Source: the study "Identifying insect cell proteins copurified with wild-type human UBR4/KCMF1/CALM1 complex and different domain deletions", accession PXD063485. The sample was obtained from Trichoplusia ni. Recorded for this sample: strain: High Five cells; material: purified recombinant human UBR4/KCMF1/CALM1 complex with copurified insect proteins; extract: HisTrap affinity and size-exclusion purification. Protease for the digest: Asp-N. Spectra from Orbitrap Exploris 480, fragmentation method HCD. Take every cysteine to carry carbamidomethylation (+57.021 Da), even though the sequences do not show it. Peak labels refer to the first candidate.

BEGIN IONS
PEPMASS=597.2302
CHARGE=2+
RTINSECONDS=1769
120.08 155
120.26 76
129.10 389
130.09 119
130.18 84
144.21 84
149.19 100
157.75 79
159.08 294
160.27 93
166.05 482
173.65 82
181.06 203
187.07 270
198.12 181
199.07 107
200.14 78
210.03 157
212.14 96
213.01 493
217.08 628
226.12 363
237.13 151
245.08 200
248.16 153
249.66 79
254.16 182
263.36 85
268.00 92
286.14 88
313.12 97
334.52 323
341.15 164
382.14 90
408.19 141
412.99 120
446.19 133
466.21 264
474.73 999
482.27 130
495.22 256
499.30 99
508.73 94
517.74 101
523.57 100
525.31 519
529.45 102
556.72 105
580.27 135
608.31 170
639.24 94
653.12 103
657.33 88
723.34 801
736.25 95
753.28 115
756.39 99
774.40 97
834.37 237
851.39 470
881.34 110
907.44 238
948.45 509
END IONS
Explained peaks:
166.05: y1 +M[+15.9949]
313.12: y2 +F
245.08: b2 +DE
382.14: b3 +H
639.24: b5 +QE
753.28: b6 +N
881.34: b7 +Q
736.25: b6-NH3
217.08: a2
120.08: F immonium
Best match: DEHQENQFM[+15.9949]
Certainty: 0.99
Close rivals: none close
Mods: oxidation on M9 | Backbone bonds with an ion: 6 of 8 | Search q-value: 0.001 | Protein match: Protein purity of essence (LOC113494523, A0A7E5VK81)